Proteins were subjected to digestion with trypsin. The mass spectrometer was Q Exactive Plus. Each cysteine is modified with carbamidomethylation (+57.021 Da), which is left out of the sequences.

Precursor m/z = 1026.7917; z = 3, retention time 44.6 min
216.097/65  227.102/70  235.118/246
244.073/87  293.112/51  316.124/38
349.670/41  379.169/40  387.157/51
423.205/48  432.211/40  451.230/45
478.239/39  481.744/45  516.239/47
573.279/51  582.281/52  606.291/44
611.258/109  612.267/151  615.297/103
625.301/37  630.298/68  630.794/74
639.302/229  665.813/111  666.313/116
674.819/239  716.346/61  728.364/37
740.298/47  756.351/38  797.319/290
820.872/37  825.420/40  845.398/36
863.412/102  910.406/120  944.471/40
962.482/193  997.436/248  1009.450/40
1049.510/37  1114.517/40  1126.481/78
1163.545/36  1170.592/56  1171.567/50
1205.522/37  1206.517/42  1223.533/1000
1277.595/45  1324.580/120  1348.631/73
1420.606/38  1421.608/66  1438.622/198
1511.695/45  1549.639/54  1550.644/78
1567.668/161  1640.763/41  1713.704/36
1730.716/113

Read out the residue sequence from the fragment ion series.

For precursor m/z 1026.7917 and charge 3+: neutral mass 3077.353 Da.

Reading from the C-terminal end, the y series starts at water plus a proton (19.018):
y ion 451.230: +432.212 = residues left unassigned
y ion 611.258: +160.028 = C(+57.02)
y ion 740.298: +129.040 = E
y ion 797.319: +57.021 = G
y ion 910.406: +113.087 = L/I
y ion 997.436: +87.030 = S
y ion 1126.481: +129.045 = E
y ion 1223.533: +97.052 = P
y ion 1324.580: +101.047 = T
y ion 1438.622: +114.042 = N
y ion 1567.668: +129.046 = E
y ion 1730.716: +163.048 = Y
The whole peptide (MH+) lies 1347.64 above the last y ion, matching residues left unassigned

From the N-terminus, the b series, with one proton (1.007) as its origin:
b2 235.118: +234.111 = a gap, perhaps A + Y, or F + S, or H + P
b4 379.169: +144.051 = a gap, perhaps G + S
b6 615.297: +236.128 = a gap, perhaps H + V
b7 716.346: +101.049 = T
b8 863.412: +147.066 = F
b9 962.482: +99.070 = V
b10 1049.510: +87.028 = S
b11 1163.545: +114.035 = N
b12 1277.595: +114.050 = N
b13 1348.631: +71.036 = A
b14 1511.695: +163.064 = Y

So far the sequence reads (234.111 Da)(144.051 Da)(236.128 Da)TFVSNNAYENTPESLGEC(432.212 Da), with masses in place of the unread parts. L is written for L/I.

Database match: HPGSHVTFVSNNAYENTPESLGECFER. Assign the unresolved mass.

Gap 234.111 -> HP (234.112)
Gap 144.051 -> GS (144.053)
Gap 236.128 -> HV (236.127)
Gap 432.212 -> FER (432.212)
The whole peptide comes to 3077.357 Da, against 3077.353 measured.

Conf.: almost certain, 99%
What each peak is: internal NT at 216.097, internal PE at 227.102, b2 at 235.118, internal YE at 293.112, internal SNN at 316.124, b7-H2O^2 at 349.670, b4 at 379.169, internal SNNA at 387.157, b8-H2O^2 at 423.205, b8^2 at 432.211, y3 at 451.230, internal PGSHV at 478.239, b9^2 at 481.744, b11-H2O^2 at 573.279, b11^2 at 582.281, y4 at 611.258, y10^2 at 612.267, b6 at 615.297, b12-H2O^2 at 630.298, b12-NH3^2 at 630.794, b12^2 at 639.302, b13-H2O^2 at 665.813, b13-NH3^2 at 666.313, b13^2 at 674.819, b7 at 716.346, y5 at 740.298, b14^2 at 756.351, y6 at 797.319, b15^2 at 820.872, b8-H2O at 845.398, b8 at 863.412, y7 at 910.406, b9-H2O at 944.471, b9 at 962.482, y8 at 997.436, b10 at 1049.510, y9 at 1126.481, b11 at 1163.545, y10-H2O at 1205.522, y10-NH3 at 1206.517, y10 at 1223.533, b12 at 1277.595, y11 at 1324.580, b13 at 1348.631, y12-H2O at 1420.606, y12-NH3 at 1421.608, y12 at 1438.622, b14 at 1511.695, y13-H2O at 1549.639, y13-NH3 at 1550.644, y13 at 1567.668, y14-NH3 at 1713.704, y14 at 1730.716